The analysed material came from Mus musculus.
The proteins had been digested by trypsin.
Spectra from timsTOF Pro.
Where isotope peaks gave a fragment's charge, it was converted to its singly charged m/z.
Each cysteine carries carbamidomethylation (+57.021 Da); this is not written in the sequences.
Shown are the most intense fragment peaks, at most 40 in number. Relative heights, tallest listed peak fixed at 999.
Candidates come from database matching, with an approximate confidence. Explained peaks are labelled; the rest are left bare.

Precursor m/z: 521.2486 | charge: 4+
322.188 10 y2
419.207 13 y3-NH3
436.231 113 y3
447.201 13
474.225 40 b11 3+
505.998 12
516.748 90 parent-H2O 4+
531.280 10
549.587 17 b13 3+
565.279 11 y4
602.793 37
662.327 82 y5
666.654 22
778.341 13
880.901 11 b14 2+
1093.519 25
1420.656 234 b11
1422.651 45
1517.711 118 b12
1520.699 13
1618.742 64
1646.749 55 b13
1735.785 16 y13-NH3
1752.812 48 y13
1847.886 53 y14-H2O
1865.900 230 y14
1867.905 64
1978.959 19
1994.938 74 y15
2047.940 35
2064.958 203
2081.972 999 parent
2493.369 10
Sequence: SELHCDK[+86.0368]LHVDPENFR (low)